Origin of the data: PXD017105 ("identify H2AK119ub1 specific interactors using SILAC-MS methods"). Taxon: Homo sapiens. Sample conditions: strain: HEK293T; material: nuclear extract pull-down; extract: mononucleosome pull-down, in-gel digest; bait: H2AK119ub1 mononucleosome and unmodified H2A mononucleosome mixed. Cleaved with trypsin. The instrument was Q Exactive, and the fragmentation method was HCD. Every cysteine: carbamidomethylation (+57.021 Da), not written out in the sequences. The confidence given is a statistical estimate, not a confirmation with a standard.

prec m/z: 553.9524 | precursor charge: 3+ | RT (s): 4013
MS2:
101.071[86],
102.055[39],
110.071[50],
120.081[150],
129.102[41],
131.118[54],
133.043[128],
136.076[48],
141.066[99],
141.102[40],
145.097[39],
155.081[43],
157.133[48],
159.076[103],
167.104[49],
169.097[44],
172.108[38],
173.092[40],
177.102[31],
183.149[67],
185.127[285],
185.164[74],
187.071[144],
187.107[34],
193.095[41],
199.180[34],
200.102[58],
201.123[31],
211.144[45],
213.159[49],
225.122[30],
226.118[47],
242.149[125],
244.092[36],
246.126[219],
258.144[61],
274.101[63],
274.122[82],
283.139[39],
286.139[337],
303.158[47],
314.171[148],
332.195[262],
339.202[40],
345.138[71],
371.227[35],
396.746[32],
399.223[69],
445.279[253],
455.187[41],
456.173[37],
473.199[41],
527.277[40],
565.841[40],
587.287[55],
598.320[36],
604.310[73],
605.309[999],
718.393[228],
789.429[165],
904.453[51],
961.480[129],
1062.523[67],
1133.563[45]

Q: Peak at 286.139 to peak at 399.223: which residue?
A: Observed difference: 113.084. Matching residue: leucine or isoleucine (L/I). Residue mass: 113.084.

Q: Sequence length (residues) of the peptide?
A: Length: 15 residues.

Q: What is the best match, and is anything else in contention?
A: {"ADVIQATGDAICIFR[+10.0083]": "99%"}

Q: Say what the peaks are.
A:
  101.071 imm(Q)
  120.081 imm(F)
  133.043 imm(C(cam))
  145.097 int. AT-CO
  155.081 int. AT-H2O
  159.076 a2
  172.108 int. QA-CO
  173.092 int. AT
  185.127 y1
  185.164 int. VI-CO
  187.071 b2
  200.102 int. QA
  213.159 int. VI
  242.149 int. IQ
  244.092 int. GDA
  246.126 int. IC-CO
  258.144 a3
  274.101 int. TGD
  274.122 int. IC
  286.139 b3
  303.158 y4 2+
  332.195 y2
  345.138 int. ATGD
  371.227 a4
  399.223 b4
  445.279 y3
  527.277 b5
  598.320 b6
  605.309 y4
  718.393 y5
  789.429 y6
  904.453 y7
  961.480 y8
  1062.523 y9
  1133.563 y10

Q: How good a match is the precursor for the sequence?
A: The calculated value is m/z 553.9515, and the resulting error is +1.7 ppm.

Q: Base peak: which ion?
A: m/z 605.309 is y4: the last 4 residues (CIFR), charge 1+.

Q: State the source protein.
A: FACT complex subunit SSRP1 (SSRP1, Q08945), residues 189 to 203.

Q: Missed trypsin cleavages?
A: Zero.